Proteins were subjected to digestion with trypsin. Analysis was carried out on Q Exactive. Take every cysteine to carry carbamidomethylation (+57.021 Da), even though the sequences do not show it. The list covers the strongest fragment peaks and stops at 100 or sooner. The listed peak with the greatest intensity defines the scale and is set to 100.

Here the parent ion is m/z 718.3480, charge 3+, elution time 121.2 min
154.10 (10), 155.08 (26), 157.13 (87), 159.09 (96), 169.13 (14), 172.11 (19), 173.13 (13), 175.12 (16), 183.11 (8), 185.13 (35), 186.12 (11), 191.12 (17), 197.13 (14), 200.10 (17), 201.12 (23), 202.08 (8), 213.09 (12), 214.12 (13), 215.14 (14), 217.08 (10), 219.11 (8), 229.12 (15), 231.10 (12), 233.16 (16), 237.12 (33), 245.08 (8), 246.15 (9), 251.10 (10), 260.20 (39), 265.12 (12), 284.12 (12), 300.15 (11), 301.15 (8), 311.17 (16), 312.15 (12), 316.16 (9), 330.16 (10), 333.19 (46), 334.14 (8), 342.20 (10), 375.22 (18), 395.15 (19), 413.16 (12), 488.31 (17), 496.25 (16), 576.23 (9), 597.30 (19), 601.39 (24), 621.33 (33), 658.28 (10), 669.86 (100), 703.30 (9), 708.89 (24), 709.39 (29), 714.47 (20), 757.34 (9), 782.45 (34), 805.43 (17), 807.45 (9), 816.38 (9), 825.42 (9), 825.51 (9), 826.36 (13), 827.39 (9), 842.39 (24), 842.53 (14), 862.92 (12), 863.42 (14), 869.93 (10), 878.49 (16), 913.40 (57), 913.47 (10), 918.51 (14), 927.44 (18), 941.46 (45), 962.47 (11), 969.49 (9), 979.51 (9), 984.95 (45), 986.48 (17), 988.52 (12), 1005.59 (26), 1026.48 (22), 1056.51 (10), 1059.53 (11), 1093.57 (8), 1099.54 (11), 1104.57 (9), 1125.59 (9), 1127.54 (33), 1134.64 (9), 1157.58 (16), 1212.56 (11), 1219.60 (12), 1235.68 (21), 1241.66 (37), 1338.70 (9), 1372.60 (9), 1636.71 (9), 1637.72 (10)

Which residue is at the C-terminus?
Lysine [K].

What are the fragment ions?
y2 (333.19), y3 (496.25), y4 (597.30), y6 (826.36), y7 (913.40), y8 (1026.48), y9 (1212.56), y14^2 (862.92), y15^2 (927.44), y16^2 (984.95), b2 (185.13), b3 (300.15), b8 (842.39), b9 (941.46), b10 (1127.54), y2-NH3 (316.16), a2 (157.13), a9 (913.47), a10 (1099.54), imm W (159.09), y14^2 iso1 (863.42)

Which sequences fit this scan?
ALDEAGREVWLSNDTYWK
Probability: 0.99

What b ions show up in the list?
b2, b3, b8, b9 and b10.

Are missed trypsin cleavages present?
1 in total, after R7.

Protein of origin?
Oxysterol-binding protein (LOC115575913, A0A671TXE6), residues 894 to 911.

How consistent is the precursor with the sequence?
The mass error is -0.2 ppm, as the calculated m/z is 718.3481.